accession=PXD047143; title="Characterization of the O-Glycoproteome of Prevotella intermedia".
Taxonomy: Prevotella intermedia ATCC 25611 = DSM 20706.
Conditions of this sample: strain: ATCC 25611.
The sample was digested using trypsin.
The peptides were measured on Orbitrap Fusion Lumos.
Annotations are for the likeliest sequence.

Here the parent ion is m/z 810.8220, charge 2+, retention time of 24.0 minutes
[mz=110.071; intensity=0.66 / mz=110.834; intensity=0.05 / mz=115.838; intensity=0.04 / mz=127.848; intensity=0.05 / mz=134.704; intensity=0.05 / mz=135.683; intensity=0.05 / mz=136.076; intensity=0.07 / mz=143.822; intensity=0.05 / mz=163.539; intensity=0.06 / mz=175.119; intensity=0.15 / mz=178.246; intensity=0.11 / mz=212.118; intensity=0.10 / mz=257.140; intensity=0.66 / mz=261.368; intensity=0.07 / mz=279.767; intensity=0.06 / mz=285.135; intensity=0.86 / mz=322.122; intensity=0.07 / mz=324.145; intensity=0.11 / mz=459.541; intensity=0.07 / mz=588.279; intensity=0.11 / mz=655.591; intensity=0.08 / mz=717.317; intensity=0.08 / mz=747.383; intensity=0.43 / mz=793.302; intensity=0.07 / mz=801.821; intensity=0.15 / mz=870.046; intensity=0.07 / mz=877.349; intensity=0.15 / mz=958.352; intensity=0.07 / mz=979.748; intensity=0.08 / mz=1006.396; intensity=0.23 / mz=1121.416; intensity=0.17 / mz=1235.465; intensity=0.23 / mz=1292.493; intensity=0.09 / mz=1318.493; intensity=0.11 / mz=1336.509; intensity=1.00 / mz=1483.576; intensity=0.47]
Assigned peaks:
| m/z | ion |
|---|---|
| 175.119 | y1 +R |
| 588.279 | y4 +YSY |
| 717.317 | y5 +E |
| 877.349 | y6 +C(cam) |
| 1006.396 | y7 +E |
| 1121.416 | y8 +D |
| 1235.465 | y9 +N |
| 1336.509 | y10 +T |
| 1483.576 | y11 +F |
| 285.135 | b2 +HF |
| 1318.493 | y10-H2O |
| 257.140 | a2 |
| 801.821 | p-H2O++ |
| 110.071 | H immonium |
| 136.076 | Y immonium |
Assignment: HFTNDEC(cam)EYSYR
Reliability: 99%
Calculated monoisotopic mass: 1619.6311 Da | Explained intensity: 74% | Bond coverage: 9 of 11 | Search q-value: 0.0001 | Measured neutral mass: 1619.629 Da